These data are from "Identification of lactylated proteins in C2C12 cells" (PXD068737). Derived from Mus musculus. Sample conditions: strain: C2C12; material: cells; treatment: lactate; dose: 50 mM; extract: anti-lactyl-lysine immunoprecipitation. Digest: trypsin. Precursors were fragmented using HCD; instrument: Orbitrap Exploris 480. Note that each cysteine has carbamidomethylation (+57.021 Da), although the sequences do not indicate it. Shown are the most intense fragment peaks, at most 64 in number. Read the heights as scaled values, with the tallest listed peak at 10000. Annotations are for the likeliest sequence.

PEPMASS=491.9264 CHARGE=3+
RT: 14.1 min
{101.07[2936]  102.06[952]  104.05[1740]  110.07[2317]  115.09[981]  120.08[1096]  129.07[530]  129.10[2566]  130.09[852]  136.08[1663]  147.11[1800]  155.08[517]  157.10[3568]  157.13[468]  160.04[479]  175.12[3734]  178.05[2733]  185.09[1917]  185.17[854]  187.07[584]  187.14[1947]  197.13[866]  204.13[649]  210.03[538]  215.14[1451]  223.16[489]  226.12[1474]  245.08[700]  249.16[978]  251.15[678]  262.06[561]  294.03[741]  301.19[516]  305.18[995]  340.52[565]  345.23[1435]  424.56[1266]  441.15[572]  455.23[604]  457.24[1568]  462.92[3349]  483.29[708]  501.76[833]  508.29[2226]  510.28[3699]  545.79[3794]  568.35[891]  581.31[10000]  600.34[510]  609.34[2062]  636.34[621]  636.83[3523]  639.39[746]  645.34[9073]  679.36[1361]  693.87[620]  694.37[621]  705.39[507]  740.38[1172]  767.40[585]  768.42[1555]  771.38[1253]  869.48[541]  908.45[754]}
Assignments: 175.12 y1 | 679.36 y5 | 510.28 y8²⁺ | 545.79 y9²⁺ | 581.31 y10²⁺ | 645.34 y11²⁺ | 693.87 y12²⁺ | 462.92 y12³⁺ | 185.09 b2 | 455.23 b5 | 501.76 y8-NH3²⁺ | 636.34 y11-H2O²⁺ | 636.83 y11-NH3²⁺ | 157.10 a2 | 226.12 int PQ | 101.07 Imm-Q | 120.08 Imm-F | 136.08 Imm-Y | 694.37 y12²⁺ iso1
Likeliest peptide: SPQAAPSRPFPYR
Chance of being right: 99%
Mods: none
Molecular formula: C67H100N20O18
Monoisotopic mass: 1472.7524 Da
Matched intensity: 53%
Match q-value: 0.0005
Measured neutral mass: 1472.757 Da
Order not shown by the fragments: P6-R8, P9-Y12